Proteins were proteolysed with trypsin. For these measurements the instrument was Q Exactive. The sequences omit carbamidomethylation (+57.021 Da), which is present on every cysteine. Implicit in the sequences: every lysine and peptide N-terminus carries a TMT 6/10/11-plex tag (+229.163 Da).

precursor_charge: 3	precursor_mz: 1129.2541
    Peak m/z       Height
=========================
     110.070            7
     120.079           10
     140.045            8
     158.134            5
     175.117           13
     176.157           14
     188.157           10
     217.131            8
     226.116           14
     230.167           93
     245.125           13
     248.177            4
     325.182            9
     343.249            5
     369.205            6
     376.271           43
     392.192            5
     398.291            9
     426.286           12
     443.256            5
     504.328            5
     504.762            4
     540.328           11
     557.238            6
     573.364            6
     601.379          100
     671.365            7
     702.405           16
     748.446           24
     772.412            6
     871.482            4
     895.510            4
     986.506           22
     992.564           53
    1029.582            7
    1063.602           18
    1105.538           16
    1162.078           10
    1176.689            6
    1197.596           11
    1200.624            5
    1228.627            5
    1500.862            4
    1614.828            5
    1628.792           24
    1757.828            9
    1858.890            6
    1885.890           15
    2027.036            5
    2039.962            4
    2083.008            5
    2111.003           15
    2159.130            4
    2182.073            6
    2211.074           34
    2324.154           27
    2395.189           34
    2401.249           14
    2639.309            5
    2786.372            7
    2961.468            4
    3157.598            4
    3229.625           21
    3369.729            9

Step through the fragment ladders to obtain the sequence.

The 3+ precursor at m/z 1129.2541 corresponds to a neutral mass of 3384.740 Da.

The y series goes from the C-terminus, and its starting value is water plus a proton (19.018):
y1 376.271: +357.253 = K(+229.16)
y2 504.328: +128.057 = Q
y3 601.379: +97.051 = P
y4 748.446: +147.067 = F
y5 895.510: +147.064 = F
y6 992.564: +97.054 = P
y7 1063.602: +71.038 = A
y8 1176.689: +113.087 = L/I
y(n) 1500.862: +324.173 = a gap of unknown composition
Taking the last y ion from MH+ leaves 1884.89 = a gap of unknown composition

b-ion series, N-terminus onward, starting at 1.007 (a proton):
b2 426.286: +425.279 = a gap that could be P + V, after taking off the terminal +229.16
b3 540.328: +114.042 = N
b4 671.365: +131.037 = M
b5 772.412: +101.047 = T
b6 871.482: +99.070 = V
b7 986.506: +115.024 = D
b9 1228.627: +242.121 = a gap that could be E + L/I, or N + Q
b(n) 1628.792: +400.165 = a gap of unknown composition
b(n) 1757.828: +129.036 = E
b(n) 1885.890: +128.062 = Q
b(n) 2039.962: +154.072 = a gap that could be G + P
b(n) 2111.003: +71.041 = A

From b 2111.003, y 1176.689 and the neutral mass: 99.06 = V

What the steps support is {425.279}NMTVD{242.121}{400.165}EQ{154.072}AVLAPFFPQK; they leave the rest open. L stands for leucine or isoleucine, which have the same mass.

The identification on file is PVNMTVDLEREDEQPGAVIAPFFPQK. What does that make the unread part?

[+229.1629]-PV accounts for the 425.279 gap (calc. 425.284).
LE accounts for the 242.121 gap (calc. 242.127).
RED accounts for the 400.165 gap (calc. 400.171).
PG accounts for the 154.072 gap (calc. 154.074).
Calculated mass 3384.779 Da; observed 3384.740 Da.

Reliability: 0.99
Explained peaks:
- imm. F, 120.079
- internal PF-CO, 217.131
- internal QP, 226.116
- whole tag, 230.167
- internal PF, 245.125
- internal PGAV, 325.182
- y_1, 376.271
- internal PFF, 392.192
- a_2, 398.291
- b_2, 426.286
- y_2, 504.328
- b_3, 540.328
- y_3, 601.379
- b_4, 671.365
- y_11++, 702.405
- y_4, 748.446
- b_5, 772.412
- b_6, 871.482
- y_5, 895.510
- b_7, 986.506
- y_6, 992.564
- y_7, 1063.602
- b_18++, 1105.538
- b_19++, 1162.078
- y_8, 1176.689
- b_20++, 1197.596
- y_19++, 1200.624
- b_9, 1228.627
- y_12, 1500.862
- b_12, 1628.792
- b_13, 1757.828
- b_14, 1885.890
- b_16, 2039.962
- a_17, 2083.008
- b_17, 2111.003